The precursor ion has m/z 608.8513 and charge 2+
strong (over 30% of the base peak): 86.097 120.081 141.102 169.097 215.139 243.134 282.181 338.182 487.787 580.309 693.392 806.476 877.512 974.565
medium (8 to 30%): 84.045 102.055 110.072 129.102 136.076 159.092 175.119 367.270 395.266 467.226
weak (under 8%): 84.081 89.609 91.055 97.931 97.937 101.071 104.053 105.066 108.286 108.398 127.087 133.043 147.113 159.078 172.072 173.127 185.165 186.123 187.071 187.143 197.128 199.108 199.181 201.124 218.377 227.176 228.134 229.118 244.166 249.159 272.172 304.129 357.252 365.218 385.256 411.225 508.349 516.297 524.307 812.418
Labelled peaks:
175.12 → y1
338.18 → y2
467.23 → y3
580.31 → y4
693.39 → y5
806.48 → y6
877.51 → y7
974.57 → y8
487.79 → y8(2+)
243.13 → b2
411.23 → b4
524.31 → b5
215.14 → a2
141.10 → PA-28 internal
169.10 → PA internal
199.18 → LI-28 internal
227.18 → LI internal
282.18 → PAL internal
395.27 → PALI internal
508.35 → PALIL internal
84.05 → imm E-18
86.10 → imm L/I
102.06 → imm E
136.08 → imm Y
Peptide call: LEPALILEYR (prob. 99%)
Mass error: +1.4 ppm; Share of listed intensity explained: 83%; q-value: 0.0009; Taxon: Nematostella vectensis; Neutral mass: 1215.688 Da; Cleavage: one end was not made by the enzyme; Order not shown by the fragments: L1-E2

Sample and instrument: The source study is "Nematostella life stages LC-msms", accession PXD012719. Species of origin: Nematostella vectensis. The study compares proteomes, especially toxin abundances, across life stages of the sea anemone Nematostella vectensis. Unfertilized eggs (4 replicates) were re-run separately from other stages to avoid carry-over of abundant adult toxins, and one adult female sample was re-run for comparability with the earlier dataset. Cleavage enzyme: trypsin. Spectra from Q Exactive, fragmentation method HCD.